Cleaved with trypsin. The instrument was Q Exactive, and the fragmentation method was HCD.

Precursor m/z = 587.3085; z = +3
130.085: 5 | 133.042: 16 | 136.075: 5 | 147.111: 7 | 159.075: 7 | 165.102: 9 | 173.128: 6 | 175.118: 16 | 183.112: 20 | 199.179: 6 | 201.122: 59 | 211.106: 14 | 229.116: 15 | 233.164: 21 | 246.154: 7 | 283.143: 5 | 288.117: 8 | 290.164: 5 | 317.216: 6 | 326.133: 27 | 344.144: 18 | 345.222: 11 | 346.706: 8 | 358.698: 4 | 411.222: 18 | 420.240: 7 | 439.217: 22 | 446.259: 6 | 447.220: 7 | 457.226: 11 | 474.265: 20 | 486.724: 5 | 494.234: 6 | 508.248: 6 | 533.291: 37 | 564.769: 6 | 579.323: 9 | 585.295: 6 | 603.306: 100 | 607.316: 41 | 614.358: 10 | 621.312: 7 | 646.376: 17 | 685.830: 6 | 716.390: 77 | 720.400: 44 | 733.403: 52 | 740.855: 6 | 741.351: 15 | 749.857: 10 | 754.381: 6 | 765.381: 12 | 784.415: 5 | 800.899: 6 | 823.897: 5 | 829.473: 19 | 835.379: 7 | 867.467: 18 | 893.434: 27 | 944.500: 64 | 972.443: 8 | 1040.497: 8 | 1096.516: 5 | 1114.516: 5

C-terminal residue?
That is lysine (K).

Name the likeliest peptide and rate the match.
LAEHGVIFC(+57.02)SISEAVK (confidence 0.90)

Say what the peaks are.
m/z 130.09: y1-NH3
m/z 133.04: imm. C(cam)
m/z 147.11: y1
m/z 288.12: int. SEA
m/z 317.22: y3
m/z 446.26: y4
m/z 447.22: y8(2+)
m/z 508.25: b5
m/z 533.29: y5
m/z 579.32: a6
m/z 607.32: b6
m/z 646.38: y6
m/z 720.40: b7
m/z 733.40: y7
m/z 867.47: b8
m/z 893.43: y8
m/z 1040.50: y9
m/z 1096.52: b10-H2O
Looks chimeric with: EVDLIEEVAR/2 at m/z 586.81, with y1 175.12, b2 229.12, y2 246.15, b3 344.14, y3 345.22, b4 457.23, y4 474.27, y5 603.31, y6 716.39, y7 829.47, y8 944.50